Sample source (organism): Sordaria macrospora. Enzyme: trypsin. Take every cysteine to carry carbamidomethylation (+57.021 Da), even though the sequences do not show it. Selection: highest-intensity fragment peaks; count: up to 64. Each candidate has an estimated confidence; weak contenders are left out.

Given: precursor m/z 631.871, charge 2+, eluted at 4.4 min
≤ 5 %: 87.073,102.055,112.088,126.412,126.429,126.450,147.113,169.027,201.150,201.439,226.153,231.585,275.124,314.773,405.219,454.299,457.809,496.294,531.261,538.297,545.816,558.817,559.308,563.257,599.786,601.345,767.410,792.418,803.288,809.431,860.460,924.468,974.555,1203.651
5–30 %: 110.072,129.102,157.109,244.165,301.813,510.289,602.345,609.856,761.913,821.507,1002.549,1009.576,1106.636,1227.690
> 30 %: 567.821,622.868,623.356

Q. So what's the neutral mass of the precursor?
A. Multiplying (m/z − 1.00728) by 2 gives a neutral mass of 1261.727 Da.

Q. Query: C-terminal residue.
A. Lysine, i.e. K.

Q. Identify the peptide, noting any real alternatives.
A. RPSTPGGRPIPK - high, 99%

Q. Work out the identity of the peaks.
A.
- precursor-NH3++, 623.356
- precursor-H2O++, 622.868
- y11, 1106.636
- y2, 244.165
- y1-H2O, 129.102
- b10++, 510.289
- b10-NH3, 1002.549
- y8, 821.507
- y10, 1009.576
- y4, 454.299
- b8-NH3, 792.418
- y1, 147.113
- Imm-R-NH3, 112.088
- y10-H2O++, 496.294
- b8++, 405.219
- b11++, 558.817
- b8, 809.431
- y2-H2O, 226.153

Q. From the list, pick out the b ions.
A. b8, b10 and b11.